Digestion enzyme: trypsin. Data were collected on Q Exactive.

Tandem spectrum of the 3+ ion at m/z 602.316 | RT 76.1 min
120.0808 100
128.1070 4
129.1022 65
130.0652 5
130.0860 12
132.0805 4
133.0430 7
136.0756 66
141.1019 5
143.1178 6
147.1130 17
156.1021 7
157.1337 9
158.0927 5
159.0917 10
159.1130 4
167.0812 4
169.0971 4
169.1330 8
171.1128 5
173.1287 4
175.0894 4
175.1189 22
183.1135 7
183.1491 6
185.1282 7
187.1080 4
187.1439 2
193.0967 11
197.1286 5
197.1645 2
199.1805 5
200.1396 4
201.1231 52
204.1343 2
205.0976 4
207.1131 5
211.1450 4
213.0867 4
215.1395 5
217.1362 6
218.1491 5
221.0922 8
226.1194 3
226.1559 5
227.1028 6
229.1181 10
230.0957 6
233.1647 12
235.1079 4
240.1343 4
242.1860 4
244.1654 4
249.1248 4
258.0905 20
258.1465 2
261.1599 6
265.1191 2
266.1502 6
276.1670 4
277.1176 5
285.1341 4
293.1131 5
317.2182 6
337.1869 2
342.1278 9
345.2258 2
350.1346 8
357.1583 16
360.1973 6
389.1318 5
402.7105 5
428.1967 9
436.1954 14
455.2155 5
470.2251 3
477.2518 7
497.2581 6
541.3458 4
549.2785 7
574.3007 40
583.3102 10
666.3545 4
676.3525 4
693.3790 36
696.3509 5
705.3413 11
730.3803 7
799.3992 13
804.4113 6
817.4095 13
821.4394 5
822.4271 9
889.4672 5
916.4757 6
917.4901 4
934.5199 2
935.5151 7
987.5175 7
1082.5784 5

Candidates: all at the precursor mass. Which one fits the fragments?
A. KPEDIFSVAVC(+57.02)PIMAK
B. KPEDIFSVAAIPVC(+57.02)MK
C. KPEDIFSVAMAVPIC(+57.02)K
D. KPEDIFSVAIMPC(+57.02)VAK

KPEDIFSVAIMPC(+57.02)VAK, option D.

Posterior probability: 99%
Fragment annotation: 147.11 -> y1 +K, 218.15 -> y2 +A, 317.22 -> y3 +V, 159.11 -> y3^2, 477.25 -> y4 +C(+57.02), 574.30 -> y5 +P, 705.34 -> y6 +M, 889.47 -> y8 +AI, 226.16 -> b2 +KP, 470.23 -> b4 +ED, 583.31 -> b5 +I, 730.38 -> b6 +F, 817.41 -> b7 +S, 916.48 -> b8 +V, 987.52 -> b9 +A, 129.10 -> y1-H2O, 130.09 -> y1-NH3, 200.14 -> y2-H2O, 201.12 -> y2-NH3, 337.19 -> b3-H2O, 169.10 -> b3-H2O^2, 227.10 -> b4-NH3^2, 799.40 -> b7-H2O, 1082.58 -> b10-H2O, 240.13 -> int. SVA-H2O, 258.15 -> int. SVA, 342.13 -> int. PED, 357.16 -> int. PC(+57.02)V, 389.13 -> int. MPC(+57.02), 428.20 -> int. PC(+57.02)VA, 455.22 -> int. PEDI, 120.08 -> imm(F), 133.04 -> imm(C(cam))
Probable co-eluting peptide: DIFGYEFIQPVHQGR (3+), giving 175.12 -> y1, 229.12 -> b2, 360.20 -> y3, 497.26 -> y4, 693.38 -> y6, 821.44 -> y7, 934.52 -> y8